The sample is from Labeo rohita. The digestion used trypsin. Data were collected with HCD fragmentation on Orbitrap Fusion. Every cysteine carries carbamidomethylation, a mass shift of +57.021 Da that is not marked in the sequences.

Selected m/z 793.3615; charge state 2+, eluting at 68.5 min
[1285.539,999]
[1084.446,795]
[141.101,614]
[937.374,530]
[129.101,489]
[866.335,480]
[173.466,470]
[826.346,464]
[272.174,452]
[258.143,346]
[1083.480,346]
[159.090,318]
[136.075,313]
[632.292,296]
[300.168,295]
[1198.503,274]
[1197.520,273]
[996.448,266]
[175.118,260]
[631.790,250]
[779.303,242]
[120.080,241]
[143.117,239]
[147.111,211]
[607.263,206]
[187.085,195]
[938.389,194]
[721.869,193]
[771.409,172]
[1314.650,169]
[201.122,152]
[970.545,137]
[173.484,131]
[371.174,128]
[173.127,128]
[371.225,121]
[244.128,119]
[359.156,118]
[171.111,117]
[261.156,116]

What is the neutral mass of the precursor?
The value is 1584.708 Da, the product of (m/z − 1.00728) and 2.

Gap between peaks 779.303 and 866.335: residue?
The residue mass of serine (S) is 87.032, which matches the gap of 87.032.

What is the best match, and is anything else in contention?
GISMLFASGDSGAGCR
How sure: firm, 99%
Could also be: none close

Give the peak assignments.
120.080 (Imm-F), 143.117 (a2), 171.111 (b2), 175.118 (y1), 258.143 (b3), 371.174 (b4-H2O), 607.263 (y6), 779.303 (y8), 866.335 (y9), 937.374 (y10), 1084.446 (y11), 1197.520 (y12)
Looks chimeric with: LWSDSGIQECFSR (2+, m/z 792.86): 300.168 (b2), 826.346 (y6), 996.448 (y8), 1083.480 (y9), 1198.503 (y10), 1285.539 (y11)